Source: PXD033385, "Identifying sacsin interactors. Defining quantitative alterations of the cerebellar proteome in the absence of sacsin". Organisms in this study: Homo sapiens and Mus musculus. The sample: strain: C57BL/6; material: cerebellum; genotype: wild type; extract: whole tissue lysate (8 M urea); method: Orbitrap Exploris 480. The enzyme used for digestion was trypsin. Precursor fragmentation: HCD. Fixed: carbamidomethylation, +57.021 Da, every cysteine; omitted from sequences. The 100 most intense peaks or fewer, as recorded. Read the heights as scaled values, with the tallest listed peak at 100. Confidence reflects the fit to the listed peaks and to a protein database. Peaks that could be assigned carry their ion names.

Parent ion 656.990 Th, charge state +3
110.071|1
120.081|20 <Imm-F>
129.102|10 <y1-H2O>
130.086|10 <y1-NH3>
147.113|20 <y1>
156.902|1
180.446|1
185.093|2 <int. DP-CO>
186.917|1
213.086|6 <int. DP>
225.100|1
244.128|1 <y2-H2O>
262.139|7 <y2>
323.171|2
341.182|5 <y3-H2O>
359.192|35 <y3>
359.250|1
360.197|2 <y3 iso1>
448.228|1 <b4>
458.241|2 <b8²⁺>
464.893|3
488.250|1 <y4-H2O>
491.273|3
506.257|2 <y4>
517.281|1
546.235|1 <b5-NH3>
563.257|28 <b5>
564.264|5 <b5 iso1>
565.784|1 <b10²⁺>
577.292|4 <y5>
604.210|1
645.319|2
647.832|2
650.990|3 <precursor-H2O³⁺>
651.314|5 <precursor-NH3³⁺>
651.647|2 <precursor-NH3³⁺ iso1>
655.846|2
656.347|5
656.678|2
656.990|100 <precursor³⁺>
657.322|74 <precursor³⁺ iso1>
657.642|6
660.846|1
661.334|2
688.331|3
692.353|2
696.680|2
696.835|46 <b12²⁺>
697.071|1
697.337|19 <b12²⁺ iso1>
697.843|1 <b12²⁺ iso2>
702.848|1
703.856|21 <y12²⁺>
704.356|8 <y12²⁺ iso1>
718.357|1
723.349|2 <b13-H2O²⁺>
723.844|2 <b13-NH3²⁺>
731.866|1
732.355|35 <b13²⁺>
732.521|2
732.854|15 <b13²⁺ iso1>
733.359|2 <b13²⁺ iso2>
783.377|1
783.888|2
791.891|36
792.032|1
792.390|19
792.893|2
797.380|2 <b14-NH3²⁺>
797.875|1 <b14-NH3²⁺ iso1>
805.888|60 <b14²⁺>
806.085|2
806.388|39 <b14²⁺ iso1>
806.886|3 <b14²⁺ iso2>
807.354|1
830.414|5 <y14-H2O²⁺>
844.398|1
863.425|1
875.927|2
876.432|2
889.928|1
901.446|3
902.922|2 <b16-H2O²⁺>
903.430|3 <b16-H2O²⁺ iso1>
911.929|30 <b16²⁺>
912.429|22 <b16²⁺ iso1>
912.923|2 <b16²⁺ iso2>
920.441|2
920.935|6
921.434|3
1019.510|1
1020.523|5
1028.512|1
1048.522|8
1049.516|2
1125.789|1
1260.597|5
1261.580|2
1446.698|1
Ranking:
1. FGSRDPVRTNFDAFPDK [99%]
Modifications: none
Intensity explained: 80%
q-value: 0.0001
Species: Mus musculus
Measured neutral mass: 1967.948 Da